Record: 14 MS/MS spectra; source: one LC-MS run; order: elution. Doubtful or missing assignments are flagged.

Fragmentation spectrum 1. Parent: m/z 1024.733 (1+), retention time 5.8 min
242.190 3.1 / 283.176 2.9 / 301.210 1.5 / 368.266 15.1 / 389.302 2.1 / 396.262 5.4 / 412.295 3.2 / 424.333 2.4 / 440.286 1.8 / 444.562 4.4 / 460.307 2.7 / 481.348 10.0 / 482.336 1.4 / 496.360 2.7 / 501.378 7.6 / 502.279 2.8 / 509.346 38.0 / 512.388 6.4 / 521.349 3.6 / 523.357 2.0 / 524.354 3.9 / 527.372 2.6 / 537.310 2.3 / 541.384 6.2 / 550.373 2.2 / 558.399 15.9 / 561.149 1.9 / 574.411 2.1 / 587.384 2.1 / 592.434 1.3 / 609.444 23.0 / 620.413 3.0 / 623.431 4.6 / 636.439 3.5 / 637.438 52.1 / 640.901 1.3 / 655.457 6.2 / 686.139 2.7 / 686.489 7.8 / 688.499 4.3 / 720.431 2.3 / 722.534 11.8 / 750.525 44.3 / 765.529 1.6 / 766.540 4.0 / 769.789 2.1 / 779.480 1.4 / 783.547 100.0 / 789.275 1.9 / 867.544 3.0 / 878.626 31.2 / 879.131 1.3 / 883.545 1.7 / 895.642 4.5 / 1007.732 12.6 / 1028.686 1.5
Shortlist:
* KLPKGILKK (confidence 95%)
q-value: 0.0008
Source protein: NUAK family SNF1-like kinase 2 (NUAK2, Q9H093)
Precursor neutral mass: 1023.726 Da
Stretches of unproven order: K1-L2
Matched peaks: 242.190 b2 | 283.176 PKG internal | 396.262 LPKG internal | 412.295 KGIL internal | 496.360 a5 | 501.378 y4 | 509.346 PKGIL internal | 524.354 b5 | 541.384 y5-NH3 | 558.399 y5 | 609.444 a6 | 620.413 b6-NH3 | 637.438 b6 | 686.489 y6 | 722.534 a7 | 750.525 b7 | 766.540 y7-NH3 | 783.547 y7 | 878.626 b8

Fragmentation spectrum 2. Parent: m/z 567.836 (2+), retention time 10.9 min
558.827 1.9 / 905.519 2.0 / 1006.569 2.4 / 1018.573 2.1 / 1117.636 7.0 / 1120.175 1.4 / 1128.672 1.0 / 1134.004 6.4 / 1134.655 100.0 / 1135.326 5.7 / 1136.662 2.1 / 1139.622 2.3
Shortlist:
* KTKELIGSMK (confidence 60%)
Precursor neutral mass: 1133.657 Da
Matched peaks: 558.827 p-H2O++ | 905.519 y8 | 1006.569 y9 | 1134.655 p

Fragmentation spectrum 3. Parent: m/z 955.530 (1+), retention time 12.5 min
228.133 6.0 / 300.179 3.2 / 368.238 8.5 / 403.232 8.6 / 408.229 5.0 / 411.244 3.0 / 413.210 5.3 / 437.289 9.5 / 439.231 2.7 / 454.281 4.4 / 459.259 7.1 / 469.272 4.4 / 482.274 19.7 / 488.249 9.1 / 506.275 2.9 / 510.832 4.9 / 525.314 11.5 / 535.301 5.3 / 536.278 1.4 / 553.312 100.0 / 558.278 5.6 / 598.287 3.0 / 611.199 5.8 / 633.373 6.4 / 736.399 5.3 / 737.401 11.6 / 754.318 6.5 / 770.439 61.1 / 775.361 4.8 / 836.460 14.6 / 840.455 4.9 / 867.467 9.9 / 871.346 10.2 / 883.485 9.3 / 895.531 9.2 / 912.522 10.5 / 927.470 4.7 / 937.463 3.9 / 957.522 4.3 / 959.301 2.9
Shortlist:
* GQPKAAPSVT (confidence 99%)
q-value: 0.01
Precursor neutral mass: 954.523 Da
Stretches of unproven order: G1-Q2, P3-K4, P7-S8
Matched peaks: 403.232 y4 | 411.244 b4 | 454.281 a5 | 482.274 b5 | 525.314 a6 | 535.301 b6-H2O | 536.278 b6-NH3 | 553.312 b6 | 737.401 b8 | 770.439 y8 | 836.460 b9

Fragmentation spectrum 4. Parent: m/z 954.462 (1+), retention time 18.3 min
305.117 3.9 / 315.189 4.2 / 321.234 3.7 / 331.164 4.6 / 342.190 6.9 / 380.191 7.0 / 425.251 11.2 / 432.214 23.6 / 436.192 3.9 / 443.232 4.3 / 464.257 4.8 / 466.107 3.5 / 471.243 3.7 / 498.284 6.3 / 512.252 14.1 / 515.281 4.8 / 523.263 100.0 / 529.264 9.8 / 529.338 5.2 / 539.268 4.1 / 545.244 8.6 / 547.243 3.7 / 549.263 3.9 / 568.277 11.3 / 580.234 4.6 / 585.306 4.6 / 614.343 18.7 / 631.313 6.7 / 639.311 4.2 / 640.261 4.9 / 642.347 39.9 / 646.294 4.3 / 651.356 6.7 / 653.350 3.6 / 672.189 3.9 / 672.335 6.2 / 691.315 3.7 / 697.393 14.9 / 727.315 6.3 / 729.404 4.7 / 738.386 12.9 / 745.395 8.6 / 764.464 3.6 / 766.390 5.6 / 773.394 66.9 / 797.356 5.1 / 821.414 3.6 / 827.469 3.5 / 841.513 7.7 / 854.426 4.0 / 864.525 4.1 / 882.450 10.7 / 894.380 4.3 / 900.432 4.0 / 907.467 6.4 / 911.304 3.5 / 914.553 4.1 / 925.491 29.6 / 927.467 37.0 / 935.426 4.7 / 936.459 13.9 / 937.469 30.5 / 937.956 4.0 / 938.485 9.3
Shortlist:
* TSDKPLMY (confidence 99%)
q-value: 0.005
Source protein: Ubinuclein-2 (UBN2, Q6ZU65)
Precursor neutral mass: 953.455 Da
Stretches of unproven order: T1-S2
Matched peaks: 331.164 SDK internal | 342.190 PLM internal | 432.214 b4 | 512.252 b5-NH3 | 523.263 y4 | 529.264 b5 | 642.347 b6 | 651.356 y5 | 745.395 a7 | 766.390 y6 | 773.394 b7 | 936.459 p-H2O

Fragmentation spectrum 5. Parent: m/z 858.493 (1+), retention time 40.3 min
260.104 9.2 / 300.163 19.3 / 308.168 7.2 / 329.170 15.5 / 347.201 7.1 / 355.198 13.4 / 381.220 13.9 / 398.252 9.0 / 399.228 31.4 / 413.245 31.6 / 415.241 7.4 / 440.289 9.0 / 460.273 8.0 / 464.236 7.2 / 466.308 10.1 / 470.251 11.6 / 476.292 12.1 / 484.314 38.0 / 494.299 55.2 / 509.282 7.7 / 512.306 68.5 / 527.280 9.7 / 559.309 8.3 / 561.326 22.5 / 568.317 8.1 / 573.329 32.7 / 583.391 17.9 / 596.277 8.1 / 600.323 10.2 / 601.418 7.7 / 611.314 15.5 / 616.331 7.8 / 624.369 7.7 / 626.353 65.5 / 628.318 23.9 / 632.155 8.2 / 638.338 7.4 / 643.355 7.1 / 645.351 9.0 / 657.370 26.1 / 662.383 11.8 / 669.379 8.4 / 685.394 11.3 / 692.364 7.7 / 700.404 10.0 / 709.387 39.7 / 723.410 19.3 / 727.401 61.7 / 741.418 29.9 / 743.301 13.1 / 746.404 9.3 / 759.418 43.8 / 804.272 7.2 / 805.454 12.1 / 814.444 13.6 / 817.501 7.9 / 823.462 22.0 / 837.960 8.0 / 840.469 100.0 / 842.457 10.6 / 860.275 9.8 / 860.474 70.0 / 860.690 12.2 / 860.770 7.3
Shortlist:
* VPTTINTI (confidence 99%)
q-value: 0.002
Source protein: Protein Smaug homolog 1 (SAMD4A, Q9UPU9)
Precursor neutral mass: 857.486 Da
Stretches of unproven order: none
Matched peaks: 347.201 y3 | 381.220 b4-H2O | 399.228 b4 | 413.245 PTTI internal | 460.273 y4 | 484.314 a5 | 494.299 b5-H2O | 512.306 b5 | 527.280 PTTIN internal | 561.326 y5 | 626.353 b6 | 645.351 y6-NH3 | 662.383 y6 | 709.387 b7-H2O | 727.401 b7 | 741.418 y7-H2O | 759.418 y7 | 840.469 p-H2O

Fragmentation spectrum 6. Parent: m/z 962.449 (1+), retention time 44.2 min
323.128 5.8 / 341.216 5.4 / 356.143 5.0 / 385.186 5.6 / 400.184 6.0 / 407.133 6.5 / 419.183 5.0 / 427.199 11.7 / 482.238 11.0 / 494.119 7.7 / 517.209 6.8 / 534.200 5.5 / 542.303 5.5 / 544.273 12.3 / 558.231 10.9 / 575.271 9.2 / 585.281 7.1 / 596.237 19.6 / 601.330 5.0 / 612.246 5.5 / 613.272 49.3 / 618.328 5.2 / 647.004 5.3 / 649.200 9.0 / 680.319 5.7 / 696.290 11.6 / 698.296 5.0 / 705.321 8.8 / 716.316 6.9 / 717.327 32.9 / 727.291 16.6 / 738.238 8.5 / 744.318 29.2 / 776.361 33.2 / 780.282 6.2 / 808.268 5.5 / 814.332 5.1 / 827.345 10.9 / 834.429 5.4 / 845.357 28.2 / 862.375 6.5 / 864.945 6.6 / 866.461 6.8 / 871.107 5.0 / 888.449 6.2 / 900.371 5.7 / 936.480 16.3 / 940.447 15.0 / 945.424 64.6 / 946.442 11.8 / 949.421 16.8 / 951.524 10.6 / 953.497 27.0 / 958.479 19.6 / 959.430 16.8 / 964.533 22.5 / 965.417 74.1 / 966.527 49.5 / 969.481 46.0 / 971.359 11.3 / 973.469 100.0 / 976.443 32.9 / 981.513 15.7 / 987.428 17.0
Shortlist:
* WPSGGQMTV (confidence 99%)
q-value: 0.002
Source protein: Cystic fibrosis transmembrane conductance regulator (CFTR, P13569)
Precursor neutral mass: 961.442 Da
Stretches of unproven order: P2-Q6
Matched peaks: 427.199 PSGGQ internal | 558.231 PSGGQM internal | 575.271 y6-NH3 | 585.281 a6 | 596.237 b6-NH3 | 613.272 b6 | 716.316 a7 | 727.291 b7-NH3 | 744.318 b7 | 776.361 y8 | 827.345 b8-H2O | 845.357 b8 | 945.424 p-NH3 | 946.442 p-NH3 13C

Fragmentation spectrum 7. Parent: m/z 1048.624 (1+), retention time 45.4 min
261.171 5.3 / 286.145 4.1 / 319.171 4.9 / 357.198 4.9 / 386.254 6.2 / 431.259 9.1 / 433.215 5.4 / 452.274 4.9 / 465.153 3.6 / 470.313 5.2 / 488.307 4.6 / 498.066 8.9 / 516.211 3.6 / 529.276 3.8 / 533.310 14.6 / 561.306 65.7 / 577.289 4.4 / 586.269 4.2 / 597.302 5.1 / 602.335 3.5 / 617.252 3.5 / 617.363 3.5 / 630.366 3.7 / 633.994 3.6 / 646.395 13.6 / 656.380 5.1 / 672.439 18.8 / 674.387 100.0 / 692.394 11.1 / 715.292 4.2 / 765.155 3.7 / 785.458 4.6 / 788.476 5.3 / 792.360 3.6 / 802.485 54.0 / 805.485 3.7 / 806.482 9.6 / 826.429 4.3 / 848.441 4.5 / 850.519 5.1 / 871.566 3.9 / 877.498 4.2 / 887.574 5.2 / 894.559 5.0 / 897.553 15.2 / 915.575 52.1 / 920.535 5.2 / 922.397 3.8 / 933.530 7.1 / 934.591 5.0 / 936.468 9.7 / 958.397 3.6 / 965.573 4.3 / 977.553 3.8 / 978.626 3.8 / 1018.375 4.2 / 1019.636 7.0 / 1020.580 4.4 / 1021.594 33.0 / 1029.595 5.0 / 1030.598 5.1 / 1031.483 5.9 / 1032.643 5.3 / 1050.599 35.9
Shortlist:
* KDIGFIKLD (confidence 99%)
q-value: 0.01
Source protein: Small ribosomal subunit protein uS14 (RPS29, P62273)
Precursor neutral mass: 1047.617 Da
Stretches of unproven order: G4-F5
Matched peaks: 286.145 DIG internal | 433.215 DIGF internal | 470.313 y4-H2O | 488.307 y4 | 533.310 a5 | 561.306 b5 | 617.363 y5-H2O | 646.395 a6 | 656.380 b6-H2O | 674.387 b6 | 692.394 y6 | 785.458 b7-NH3 | 788.476 y7-NH3 | 802.485 b7 | 805.485 y7 | 887.574 a8 | 897.553 b8-H2O | 915.575 b8 | 920.535 y8 | 1030.598 p-H2O

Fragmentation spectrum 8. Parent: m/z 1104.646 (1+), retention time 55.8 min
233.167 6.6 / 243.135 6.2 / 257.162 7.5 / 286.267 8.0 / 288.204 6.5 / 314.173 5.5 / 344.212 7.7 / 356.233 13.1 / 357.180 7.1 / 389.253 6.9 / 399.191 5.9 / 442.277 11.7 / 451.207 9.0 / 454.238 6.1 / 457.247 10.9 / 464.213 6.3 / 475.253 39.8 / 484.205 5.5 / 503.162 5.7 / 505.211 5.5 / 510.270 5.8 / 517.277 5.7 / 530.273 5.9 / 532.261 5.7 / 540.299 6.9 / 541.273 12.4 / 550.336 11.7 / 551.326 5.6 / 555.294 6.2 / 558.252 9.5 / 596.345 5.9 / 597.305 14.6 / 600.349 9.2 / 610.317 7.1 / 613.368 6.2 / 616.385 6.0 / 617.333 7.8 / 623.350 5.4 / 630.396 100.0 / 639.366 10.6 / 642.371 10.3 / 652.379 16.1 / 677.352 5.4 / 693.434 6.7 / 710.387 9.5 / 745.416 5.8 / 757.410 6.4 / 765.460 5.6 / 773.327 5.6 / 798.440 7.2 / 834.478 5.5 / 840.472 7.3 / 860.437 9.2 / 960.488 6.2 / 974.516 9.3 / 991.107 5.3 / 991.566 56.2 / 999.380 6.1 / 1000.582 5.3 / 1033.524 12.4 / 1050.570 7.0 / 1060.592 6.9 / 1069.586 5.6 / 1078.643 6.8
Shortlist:
* FVIDLQTRL (confidence 99%)
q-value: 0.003
Source protein: RNA-binding protein 39 (RBM39, Q14498)
Precursor neutral mass: 1103.639 Da
Stretches of unproven order: F1-I3, L5-Q6, R8-L9
Matched peaks: 288.204 y2 | 357.180 DLQ internal | 389.253 y3 | 457.247 b4-H2O | 475.253 b4 | 613.368 y5-NH3 | 630.396 y5 | 745.416 y6

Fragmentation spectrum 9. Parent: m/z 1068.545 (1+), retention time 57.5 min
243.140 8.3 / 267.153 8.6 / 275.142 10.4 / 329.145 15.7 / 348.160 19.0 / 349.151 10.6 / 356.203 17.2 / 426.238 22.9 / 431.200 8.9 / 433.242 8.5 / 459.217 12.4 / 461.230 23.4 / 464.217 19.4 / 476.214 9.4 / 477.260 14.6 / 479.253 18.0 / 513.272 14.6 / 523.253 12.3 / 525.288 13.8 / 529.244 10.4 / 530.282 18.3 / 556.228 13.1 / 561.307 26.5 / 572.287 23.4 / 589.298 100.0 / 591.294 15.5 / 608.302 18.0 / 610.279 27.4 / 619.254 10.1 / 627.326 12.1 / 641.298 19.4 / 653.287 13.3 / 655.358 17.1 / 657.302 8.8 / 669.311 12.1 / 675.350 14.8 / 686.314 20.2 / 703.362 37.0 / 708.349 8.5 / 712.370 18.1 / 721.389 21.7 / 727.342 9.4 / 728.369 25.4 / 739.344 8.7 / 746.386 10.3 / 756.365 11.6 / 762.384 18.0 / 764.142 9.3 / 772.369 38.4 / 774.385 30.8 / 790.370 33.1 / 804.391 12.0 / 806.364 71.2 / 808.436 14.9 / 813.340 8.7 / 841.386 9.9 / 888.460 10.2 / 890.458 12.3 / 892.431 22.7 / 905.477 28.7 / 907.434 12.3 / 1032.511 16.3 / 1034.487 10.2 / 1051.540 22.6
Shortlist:
* YPSLQNSFI (confidence 99%)
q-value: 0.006
Source protein: Protein transport protein Sec24A (SEC24A, O95486)
Precursor neutral mass: 1067.538 Da
Stretches of unproven order: F8-I9
Matched peaks: 348.160 b3 | 349.151 NSF internal | 426.238 PSLQ internal | 433.242 a4 | 461.230 b4 | 561.307 a5 | 572.287 b5-NH3 | 589.298 b5 | 591.294 y5-NH3 | 608.302 y5 | 675.350 a6 | 686.314 b6-NH3 | 703.362 b6 | 721.389 y6 | 762.384 a7 | 772.369 b7-H2O | 790.370 b7 | 808.436 y7 | 888.460 y8-NH3 | 905.477 y8 | 1051.540 p-NH3

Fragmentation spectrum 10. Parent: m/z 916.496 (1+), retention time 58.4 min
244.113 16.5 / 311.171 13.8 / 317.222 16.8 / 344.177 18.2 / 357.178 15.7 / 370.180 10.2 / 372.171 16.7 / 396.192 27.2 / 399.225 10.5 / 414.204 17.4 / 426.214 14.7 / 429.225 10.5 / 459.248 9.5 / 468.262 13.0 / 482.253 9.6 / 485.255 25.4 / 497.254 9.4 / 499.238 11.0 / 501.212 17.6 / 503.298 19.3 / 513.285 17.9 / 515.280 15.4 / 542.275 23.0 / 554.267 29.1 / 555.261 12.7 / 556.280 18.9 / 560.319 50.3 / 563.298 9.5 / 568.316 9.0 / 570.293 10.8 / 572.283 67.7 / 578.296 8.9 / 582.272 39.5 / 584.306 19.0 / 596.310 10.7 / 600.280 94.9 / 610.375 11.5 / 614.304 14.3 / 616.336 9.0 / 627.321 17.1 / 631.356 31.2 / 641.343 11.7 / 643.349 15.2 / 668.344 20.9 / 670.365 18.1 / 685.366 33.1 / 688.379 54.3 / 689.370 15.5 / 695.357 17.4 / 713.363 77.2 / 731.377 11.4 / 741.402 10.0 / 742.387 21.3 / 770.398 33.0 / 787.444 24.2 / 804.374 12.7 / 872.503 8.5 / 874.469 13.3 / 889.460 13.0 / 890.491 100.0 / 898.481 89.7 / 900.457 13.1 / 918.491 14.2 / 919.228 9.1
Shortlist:
* EVGAGWIGK (confidence 99%)
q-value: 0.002
Source protein: Peroxisomal multifunctional enzyme type 2 (HSD17B4, P51659)
Precursor neutral mass: 915.489 Da
Stretches of unproven order: G8-K9
Matched peaks: 244.113 GW internal | 317.222 y3 | 357.178 b4 | 372.171 GAGW internal | 396.192 b5-H2O | 414.204 b5 | 503.298 y4 | 560.319 y5 | 572.283 a6 | 582.272 b6-H2O | 600.280 b6 | 631.356 y6 | 685.366 a7 | 688.379 y7 | 695.357 b7-H2O | 713.363 b7 | 787.444 y8 | 898.481 p-H2O

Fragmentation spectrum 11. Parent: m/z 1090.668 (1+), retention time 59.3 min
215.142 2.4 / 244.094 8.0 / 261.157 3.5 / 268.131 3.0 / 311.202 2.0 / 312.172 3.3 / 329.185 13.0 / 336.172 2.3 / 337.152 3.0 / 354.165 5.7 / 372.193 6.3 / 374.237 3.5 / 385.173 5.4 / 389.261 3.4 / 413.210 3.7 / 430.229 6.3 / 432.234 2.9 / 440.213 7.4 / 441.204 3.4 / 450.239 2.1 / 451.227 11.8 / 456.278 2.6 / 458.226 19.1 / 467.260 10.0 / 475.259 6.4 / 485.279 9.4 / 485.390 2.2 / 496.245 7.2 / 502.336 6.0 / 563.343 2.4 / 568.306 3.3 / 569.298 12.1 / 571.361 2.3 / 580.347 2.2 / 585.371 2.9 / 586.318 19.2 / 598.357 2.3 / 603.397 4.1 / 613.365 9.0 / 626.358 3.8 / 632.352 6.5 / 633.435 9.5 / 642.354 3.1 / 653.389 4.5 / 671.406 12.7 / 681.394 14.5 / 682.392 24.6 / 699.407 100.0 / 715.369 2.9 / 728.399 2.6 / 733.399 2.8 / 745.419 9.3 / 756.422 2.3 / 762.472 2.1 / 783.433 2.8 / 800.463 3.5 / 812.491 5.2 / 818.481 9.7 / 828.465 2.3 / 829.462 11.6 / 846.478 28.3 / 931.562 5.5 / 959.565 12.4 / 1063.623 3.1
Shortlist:
* TLNEKLFLL (confidence 99%)
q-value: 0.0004
Source protein: Short transient receptor potential channel 1 (TRPC1, P48995)
Precursor neutral mass: 1089.661 Da
Stretches of unproven order: T1-L2
Matched peaks: 215.142 b2 | 244.094 NE internal | 261.157 LF internal | 329.185 b3 | 372.193 NEK internal | 389.261 KLF internal | 430.229 a4 | 440.213 b4-H2O | 441.204 b4-NH3 | 458.226 b4 | 485.279 LNEK internal | 502.336 KLFL internal | 568.306 b5-H2O | 569.298 b5-NH3 | 586.318 b5 | 633.435 y5 | 671.406 a6 | 681.394 b6-H2O | 682.392 b6-NH3 | 699.407 b6 | 762.472 y6 | 818.481 a7 | 828.465 b7-H2O | 829.462 b7-NH3 | 846.478 b7 | 931.562 a8 | 959.565 b8

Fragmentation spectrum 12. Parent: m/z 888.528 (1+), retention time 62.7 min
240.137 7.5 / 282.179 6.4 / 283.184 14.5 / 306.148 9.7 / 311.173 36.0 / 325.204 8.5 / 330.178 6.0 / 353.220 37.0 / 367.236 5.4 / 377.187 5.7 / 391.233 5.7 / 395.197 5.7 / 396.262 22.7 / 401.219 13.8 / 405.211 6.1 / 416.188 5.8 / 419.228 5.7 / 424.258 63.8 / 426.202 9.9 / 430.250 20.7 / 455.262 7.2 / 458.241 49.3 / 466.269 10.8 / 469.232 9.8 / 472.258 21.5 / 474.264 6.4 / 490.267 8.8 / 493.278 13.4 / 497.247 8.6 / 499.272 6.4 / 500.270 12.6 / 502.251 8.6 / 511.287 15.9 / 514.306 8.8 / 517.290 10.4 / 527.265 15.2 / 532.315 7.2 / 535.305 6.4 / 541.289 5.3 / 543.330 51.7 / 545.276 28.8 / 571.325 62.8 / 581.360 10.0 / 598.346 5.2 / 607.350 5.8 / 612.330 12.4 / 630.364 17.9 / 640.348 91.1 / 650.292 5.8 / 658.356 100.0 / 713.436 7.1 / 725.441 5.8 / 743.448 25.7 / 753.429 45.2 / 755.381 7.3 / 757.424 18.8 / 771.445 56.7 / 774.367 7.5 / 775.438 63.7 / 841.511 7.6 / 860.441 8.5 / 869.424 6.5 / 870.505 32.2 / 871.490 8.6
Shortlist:
* IPAAAFSLV (confidence 99%)
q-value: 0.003
Source protein: Mitogen-activated protein kinase kinase kinase 14 (MAP3K14, Q99558)
Precursor neutral mass: 887.521 Da
Stretches of unproven order: P2-A3
Matched peaks: 240.137 PAA internal | 282.179 b3 | 306.148 AFS internal | 311.173 PAAA internal | 353.220 b4 | 377.187 AAFS internal | 396.262 a5 | 419.228 AFSL internal | 424.258 b5 | 458.241 PAAAF internal | 543.330 a6 | 545.276 PAAAFS internal | 571.325 b6 | 607.350 y6 | 630.364 a7 | 640.348 b7-H2O | 658.356 b7 | 743.448 a8 | 753.429 b8-H2O | 757.424 y8-H2O | 771.445 b8 | 775.438 y8 | 870.505 p-H2O | 871.490 p-NH3

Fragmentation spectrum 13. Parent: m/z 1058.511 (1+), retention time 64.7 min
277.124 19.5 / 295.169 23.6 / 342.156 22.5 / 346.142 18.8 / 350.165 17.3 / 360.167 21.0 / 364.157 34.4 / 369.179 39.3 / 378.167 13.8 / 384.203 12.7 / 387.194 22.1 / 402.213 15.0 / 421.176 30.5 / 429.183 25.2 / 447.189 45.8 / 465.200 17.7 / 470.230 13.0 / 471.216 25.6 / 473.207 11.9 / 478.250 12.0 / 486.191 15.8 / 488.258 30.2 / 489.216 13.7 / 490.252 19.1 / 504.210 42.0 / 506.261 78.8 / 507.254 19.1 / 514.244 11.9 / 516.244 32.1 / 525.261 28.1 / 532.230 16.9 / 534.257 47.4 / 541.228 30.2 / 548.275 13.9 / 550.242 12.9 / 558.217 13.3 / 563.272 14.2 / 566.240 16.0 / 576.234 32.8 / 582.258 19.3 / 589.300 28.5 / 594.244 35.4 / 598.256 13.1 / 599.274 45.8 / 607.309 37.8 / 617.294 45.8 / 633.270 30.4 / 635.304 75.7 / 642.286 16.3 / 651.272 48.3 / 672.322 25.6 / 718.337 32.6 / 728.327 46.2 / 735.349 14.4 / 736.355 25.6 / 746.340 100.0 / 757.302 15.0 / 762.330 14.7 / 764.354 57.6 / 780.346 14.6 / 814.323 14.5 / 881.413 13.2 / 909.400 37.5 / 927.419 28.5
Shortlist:
* GLSEFTEYL (confidence 99%)
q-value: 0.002
Source protein: Microtubule-associated protein 1B (MAP1B, P46821)
Precursor neutral mass: 1057.504 Da
Stretches of unproven order: G1-E4
Matched peaks: 295.169 y2 | 346.142 SEF-H2O internal | 364.157 SEF internal | 369.179 b4-H2O | 378.167 EFT internal | 387.194 b4 | 465.200 SEFT internal | 506.261 a5 | 507.254 y4-H2O | 516.244 b5-H2O | 525.261 y4 | 534.257 b5 | 541.228 FTEY internal | 607.309 a6 | 617.294 b6-H2O | 635.304 b6 | 672.322 y5 | 736.355 a7 | 746.340 b7-H2O | 764.354 b7 | 909.400 b8-H2O | 927.419 b8

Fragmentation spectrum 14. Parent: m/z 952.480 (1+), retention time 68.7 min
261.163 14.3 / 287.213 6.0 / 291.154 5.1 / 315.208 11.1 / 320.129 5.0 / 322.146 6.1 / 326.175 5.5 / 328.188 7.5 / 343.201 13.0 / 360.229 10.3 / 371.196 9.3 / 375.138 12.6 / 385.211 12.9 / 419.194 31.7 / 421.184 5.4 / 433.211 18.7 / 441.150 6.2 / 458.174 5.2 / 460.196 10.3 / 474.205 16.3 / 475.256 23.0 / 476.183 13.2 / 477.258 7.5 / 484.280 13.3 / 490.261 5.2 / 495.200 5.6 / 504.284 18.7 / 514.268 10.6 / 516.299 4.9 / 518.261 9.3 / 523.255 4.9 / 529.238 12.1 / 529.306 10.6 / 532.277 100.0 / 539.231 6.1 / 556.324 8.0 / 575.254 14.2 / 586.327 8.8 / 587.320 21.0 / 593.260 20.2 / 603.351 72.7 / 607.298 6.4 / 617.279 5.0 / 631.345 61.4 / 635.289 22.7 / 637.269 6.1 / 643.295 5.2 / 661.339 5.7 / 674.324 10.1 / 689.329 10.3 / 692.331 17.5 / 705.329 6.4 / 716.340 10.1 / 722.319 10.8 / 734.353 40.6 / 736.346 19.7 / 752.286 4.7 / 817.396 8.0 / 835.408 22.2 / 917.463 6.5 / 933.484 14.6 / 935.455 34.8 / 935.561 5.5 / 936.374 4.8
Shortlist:
* FLVDGVCTV (confidence 99%)
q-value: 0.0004
Source protein: Spartin (SPART, Q8N0X7)
Precursor neutral mass: 951.473 Da
Stretches of unproven order: F1-L2
Matched peaks: 261.163 b2 | 322.146 y3 | 328.188 LVD internal | 360.229 b3 | 371.196 VDGV internal | 375.138 DGVC internal | 385.211 LVDG internal | 475.256 b4 | 504.284 a5 | 514.268 b5-H2O | 532.277 b5 | 575.254 y6-H2O | 593.260 y6 | 603.351 a6 | 631.345 b6 | 674.324 y7-H2O | 692.331 y7 | 716.340 b7-H2O | 734.353 b7 | 817.396 b8-H2O | 835.408 b8 | 935.455 p-NH3

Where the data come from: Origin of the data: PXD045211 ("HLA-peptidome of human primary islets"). Sample: Homo sapiens. The study asks how interferon-alpha changes the HLA class I peptide repertoire presented by pancreatic beta cells, relevant to type 1 diabetes. This dataset holds the validation arm: HLA-I-bound peptides eluted from untreated primary human islet preparations from two non-diabetic donors, each injected twice. Experimental condition: material: pancreatic islets; clinical group: non-diabetic donor; treatment: none (untreated); extract: HLA class I-bound peptides (W6/32 immunoprecipitation). No protease was added before measurement. The mass spectrometer was timsTOF SCP.